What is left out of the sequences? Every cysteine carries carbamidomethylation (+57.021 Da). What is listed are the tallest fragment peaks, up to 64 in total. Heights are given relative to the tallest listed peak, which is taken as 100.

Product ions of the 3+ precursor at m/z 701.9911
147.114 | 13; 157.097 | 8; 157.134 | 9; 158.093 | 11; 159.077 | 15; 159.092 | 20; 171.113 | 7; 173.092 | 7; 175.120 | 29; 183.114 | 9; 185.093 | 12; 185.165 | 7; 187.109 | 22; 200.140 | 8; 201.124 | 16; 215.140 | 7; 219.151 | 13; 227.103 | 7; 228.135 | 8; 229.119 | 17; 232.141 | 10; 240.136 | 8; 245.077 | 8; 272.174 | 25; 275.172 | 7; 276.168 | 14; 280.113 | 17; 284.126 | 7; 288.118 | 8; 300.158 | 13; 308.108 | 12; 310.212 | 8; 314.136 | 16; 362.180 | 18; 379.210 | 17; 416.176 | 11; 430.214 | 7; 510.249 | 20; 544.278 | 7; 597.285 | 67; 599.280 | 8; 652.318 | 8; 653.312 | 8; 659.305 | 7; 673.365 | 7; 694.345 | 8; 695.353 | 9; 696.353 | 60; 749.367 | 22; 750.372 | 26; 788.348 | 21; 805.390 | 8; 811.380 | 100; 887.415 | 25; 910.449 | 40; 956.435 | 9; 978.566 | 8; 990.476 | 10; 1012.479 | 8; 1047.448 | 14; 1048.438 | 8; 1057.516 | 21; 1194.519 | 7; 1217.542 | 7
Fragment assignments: y1-NH3 = 158.093 | b2 = 159.077 | y1 = 175.120 | int(VS) = 187.109 | int(EV-CO) = 201.124 | int(EV) = 229.119 | y2 = 232.141 | int(DE) = 245.077 | int(CF-CO) = 280.113 | b3 = 288.118 | int(CF) = 308.108 | y3-NH3 = 362.180 | y3 = 379.210 | b4 = 416.176 | y4 = 510.249 | b5 = 544.278 | y5 = 597.285 | b6 = 659.305 | y6 = 696.353 | b7 = 788.348 | y7 = 811.380 | b8 = 887.415 | y8 = 910.449 | b17-H2O^2 = 956.435 | b9 = 1047.448 | y9 = 1057.516 | b10 = 1194.519 | y10 = 1217.542
Proposed sequence: TGEQKDEVCFVDVSMFGR
ID confidence: almost certain
Modified residues: only the fixed ones
Monoisotopic mass: 2102.9401 Da
Bond coverage: 16 of 17
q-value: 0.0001
Order not shown by the fragments: T1-G2

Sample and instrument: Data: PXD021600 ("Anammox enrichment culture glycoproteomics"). Species in the dataset: Candidatus Kuenenia stuttgartensis and Candidatus Brocadia sapporoensis. Sample conditions: material: enrichment culture biomass. Proteolytic enzyme: trypsin. Instrument: Q Exactive (fragmentation by HCD).